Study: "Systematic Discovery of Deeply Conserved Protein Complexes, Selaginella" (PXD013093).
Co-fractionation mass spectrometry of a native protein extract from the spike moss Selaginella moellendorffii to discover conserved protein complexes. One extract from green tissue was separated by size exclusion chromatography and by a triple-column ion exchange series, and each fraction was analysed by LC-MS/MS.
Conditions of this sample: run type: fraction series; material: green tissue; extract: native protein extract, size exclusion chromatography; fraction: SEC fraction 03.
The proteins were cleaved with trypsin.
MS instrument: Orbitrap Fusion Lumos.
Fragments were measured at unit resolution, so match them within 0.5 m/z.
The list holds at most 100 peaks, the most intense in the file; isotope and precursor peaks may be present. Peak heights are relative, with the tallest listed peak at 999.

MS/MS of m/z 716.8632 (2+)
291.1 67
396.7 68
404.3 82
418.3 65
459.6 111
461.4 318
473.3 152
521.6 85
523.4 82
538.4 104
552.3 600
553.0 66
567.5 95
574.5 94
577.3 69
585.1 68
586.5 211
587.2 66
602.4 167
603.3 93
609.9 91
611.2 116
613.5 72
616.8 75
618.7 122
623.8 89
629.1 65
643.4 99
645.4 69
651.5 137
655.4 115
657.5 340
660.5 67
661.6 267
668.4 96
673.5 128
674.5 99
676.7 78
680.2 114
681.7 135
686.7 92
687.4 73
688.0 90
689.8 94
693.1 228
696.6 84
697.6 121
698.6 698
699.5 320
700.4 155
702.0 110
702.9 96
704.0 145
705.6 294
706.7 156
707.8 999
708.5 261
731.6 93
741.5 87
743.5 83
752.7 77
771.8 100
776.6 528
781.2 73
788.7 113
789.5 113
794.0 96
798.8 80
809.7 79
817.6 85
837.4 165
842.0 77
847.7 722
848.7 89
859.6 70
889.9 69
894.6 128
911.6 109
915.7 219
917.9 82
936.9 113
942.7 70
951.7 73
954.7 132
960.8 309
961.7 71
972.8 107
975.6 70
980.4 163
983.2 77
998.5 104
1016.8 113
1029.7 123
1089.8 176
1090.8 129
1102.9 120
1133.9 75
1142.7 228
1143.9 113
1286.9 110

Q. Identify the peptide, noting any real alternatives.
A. DVEELADSLGLGSK 99%

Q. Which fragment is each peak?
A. y4 (404.3), y5 (461.4), y6 (574.5), y7 (661.6), y8 (776.6), y9 (847.7), y10 (960.8), y11 (1089.8), b4 (473.3), b5 (586.5), b6 (657.5), b8 (859.6), b9 (972.8), b10 (1029.7), b11 (1142.7), b13 (1286.9), y10-H2O (942.7), b9-H2O (954.7), precursor-H2O(2+) (707.8), y9+i (848.7), y10+i (961.7), y11+i (1090.8), b11+i (1143.9)

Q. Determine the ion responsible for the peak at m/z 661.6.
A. The signal at m/z 661.6 corresponds to y7, namely the last 7 residues (SLGLGSK), charge 1+.